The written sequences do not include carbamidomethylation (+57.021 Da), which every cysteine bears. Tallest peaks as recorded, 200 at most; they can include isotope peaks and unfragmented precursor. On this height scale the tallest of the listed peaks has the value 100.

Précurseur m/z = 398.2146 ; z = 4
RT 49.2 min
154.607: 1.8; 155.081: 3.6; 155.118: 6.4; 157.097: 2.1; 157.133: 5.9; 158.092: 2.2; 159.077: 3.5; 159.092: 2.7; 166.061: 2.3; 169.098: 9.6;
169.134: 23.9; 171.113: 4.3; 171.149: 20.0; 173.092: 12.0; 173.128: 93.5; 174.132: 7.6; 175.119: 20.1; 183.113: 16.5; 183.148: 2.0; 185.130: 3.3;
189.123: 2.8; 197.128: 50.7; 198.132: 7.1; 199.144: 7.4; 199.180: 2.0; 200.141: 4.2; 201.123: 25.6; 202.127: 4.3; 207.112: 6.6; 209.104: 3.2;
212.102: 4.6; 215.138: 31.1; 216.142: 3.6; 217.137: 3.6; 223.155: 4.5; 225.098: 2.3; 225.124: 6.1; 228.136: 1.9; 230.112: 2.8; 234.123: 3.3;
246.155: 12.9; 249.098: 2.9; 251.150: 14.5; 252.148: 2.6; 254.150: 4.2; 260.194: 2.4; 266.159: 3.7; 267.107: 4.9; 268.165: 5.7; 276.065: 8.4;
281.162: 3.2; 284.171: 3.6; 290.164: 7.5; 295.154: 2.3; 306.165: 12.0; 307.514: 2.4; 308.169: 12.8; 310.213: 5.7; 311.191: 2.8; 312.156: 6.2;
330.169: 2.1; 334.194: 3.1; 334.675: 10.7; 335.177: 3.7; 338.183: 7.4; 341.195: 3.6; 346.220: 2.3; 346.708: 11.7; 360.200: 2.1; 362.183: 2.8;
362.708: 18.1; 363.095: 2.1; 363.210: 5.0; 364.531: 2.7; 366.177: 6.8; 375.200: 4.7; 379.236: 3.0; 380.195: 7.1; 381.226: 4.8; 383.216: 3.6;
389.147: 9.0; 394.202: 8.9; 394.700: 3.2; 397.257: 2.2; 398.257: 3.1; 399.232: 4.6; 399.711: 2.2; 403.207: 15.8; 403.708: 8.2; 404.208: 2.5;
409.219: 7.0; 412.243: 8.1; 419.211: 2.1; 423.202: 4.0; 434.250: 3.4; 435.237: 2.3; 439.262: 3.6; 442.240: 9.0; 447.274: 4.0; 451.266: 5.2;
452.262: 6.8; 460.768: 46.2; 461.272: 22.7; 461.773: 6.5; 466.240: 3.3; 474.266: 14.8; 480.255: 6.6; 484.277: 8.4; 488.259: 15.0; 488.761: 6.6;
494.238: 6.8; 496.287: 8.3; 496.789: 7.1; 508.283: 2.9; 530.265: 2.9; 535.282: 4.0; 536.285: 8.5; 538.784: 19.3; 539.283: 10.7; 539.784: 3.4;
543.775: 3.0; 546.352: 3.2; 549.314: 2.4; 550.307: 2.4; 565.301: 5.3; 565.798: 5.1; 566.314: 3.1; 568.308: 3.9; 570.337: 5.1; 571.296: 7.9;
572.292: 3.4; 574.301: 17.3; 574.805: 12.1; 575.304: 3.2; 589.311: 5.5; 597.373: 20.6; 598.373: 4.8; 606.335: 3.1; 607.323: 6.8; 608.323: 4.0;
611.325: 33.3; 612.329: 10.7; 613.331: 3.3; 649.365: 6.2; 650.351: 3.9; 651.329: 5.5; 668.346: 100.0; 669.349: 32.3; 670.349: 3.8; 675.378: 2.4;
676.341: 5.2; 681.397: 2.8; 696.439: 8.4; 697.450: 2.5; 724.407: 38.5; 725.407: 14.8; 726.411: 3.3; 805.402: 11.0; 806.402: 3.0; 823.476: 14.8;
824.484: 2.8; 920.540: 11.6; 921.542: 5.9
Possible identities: {"ELSLATGLHPSTAHR": "almost certain"}
Modifications: none
Calculated mass: 1588.8322 Da
Precursor mass error: -1.8 ppm
Intensity explained: 30%
Bonds covered: 9 of 14
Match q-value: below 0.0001
Protein: Transcriptional regulator, IclR family (Rmet_1205, Q1LP35)
Protein positions: 37-51
Neutral mass: 1588.829 Da
Residues the ladder does not order: E1-S3, G7-L8, S11-T12, A13-H14
Ions assigned:
mz,ion
668.35,y6
669.35,y6 M+1
215.14,a2
175.12,y1
538.78,y10 2+
574.30,y11 2+
403.21,y7 2+
488.26,y9 2+
308.17,int GLH
574.81,y11 2+ M+1
805.40,y7
334.68,y6 2+
539.28,y10 2+ M+1
394.20,y7-H2O 2+
403.71,y7 2+ M+1
571.30,y5
409.22,int TGLH
494.24,int PSTAH
488.76,y9 2+ M+1
312.16,b3-H2O
225.12,b2-H2O
565.30,y11-H2O 2+
565.80,y11-H2O 2+ M+1
212.10,int ATG-H2O
670.35,y6 M+2
335.18,y6 2+ M+1
383.22,y3
216.14,a2 M+1
539.78,y10 2+ M+2
234.12,y4-NH3 2+
575.30,y11 2+ M+2
394.70,y7-H2O 2+ M+1
806.40,y7 M+1
530.27,y10-NH3 2+
230.11,int ATG
404.21,y7 2+ M+2
435.24,int LHPS
295.15,y2-NH3
158.09,y1-NH3
330.17,b3
Probable second peptide in the scan: CDLMSFSAHK, 3+, precursor 399.18. Ions: b2 276.07, y2 284.17, b3 389.15, y4 442.24, y5 589.31, y6 676.34

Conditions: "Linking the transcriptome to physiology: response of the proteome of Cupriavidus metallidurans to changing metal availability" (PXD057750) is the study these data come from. Biological source: Cupriavidus metallidurans CH34. Experimental condition: medium: Tris-buffered mineral salt medium with sodium gluconate. Proteins were digested with trypsin. Acquisition: HCD on Orbitrap Exploris 480.